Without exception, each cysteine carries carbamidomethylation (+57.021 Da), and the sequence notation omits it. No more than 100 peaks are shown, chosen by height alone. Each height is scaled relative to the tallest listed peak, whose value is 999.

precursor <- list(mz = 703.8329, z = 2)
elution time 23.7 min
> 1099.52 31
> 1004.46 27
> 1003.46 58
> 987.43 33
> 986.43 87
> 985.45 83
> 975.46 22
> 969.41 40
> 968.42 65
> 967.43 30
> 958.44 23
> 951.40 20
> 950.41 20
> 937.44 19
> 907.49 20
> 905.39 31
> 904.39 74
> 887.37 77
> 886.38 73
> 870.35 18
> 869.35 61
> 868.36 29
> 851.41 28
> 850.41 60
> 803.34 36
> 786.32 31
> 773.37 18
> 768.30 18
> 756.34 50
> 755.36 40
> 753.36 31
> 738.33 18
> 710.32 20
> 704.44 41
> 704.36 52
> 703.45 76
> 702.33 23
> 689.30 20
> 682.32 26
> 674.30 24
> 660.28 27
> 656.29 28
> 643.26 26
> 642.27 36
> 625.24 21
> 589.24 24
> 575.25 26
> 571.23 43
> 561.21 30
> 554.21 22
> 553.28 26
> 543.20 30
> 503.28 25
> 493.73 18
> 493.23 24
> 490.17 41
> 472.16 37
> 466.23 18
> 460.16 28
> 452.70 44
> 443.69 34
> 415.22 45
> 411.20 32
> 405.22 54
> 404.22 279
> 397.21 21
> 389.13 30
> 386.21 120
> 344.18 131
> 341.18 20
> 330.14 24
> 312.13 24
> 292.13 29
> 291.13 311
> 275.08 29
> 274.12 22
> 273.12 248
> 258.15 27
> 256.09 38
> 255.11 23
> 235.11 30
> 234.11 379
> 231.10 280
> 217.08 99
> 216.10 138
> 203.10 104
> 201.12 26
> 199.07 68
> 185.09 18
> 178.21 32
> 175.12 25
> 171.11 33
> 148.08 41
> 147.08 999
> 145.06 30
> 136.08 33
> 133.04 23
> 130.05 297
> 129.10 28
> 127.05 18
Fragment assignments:
  147.08 y1 +Q
  234.11 y2 +S
  291.13 y3 +G
  404.22 y4 +I
  503.28 y5 +V
  231.10 b2 +TE
  344.18 b3 +L
  415.22 b4 +A
  575.25 b5 +C
  689.30 b6 +N
  803.34 b7 +N
  904.39 b8 +T
  1003.46 b9 +V
  130.05 y1-NH3
  216.10 y2-H2O
  217.08 y2-NH3
  273.12 y3-H2O
  386.21 y4-H2O
  397.21 b4-H2O
  786.32 b7-NH3
  886.38 b8-H2O
  985.45 b9-H2O
  986.43 b9-NH3
  1099.52 b10-NH3
  203.10 a2
  975.46 a9
  127.05 internal GS-H2O
  145.06 internal GS
  171.11 internal IG
  201.12 internal TV
  258.15 internal IGS
  275.08 internal CN
  312.13 internal NNT-H2O
  330.14 internal NNT
  389.13 internal CNN
  460.16 internal ACNN
  490.17 internal CNNT
  133.04 imm. C(cam)
  148.08 y1 M+1
  235.11 y2 M+1
  274.12 y3-H2O M+1
  292.13 y3 M+1
  405.22 y4 M+1
  905.39 b8 M+1
  987.43 b9-NH3 M+1
  1004.46 b9 M+1
Assignment: TELACNNTVIGSQ
Confidence: 99%
Chemical formula: C56H95N17O23S
Matched intensity: 72%
Cleavages seen: 11 of 12
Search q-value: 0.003
Protein: Histone-lysine N-methyltransferase SETD5 (SETD5, Q9C0A6)
Organism: Homo sapiens
Specificity: one end was not made by the enzyme

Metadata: Derived from Homo sapiens. Conditions of this sample: strain: HEK293T; material: cells, anti-FLAG immunoprecipitate (SETD5 gel band); genotype: Flag-SETD5 and OGT overexpression; treatment: Thiamet-G (OGA inhibitor); extract: anti-FLAG immunoprecipitation, in-gel tryptic digest. enzyme=trypsin. Which instrument and fragmentation? Orbitrap Fusion Lumos and HCD.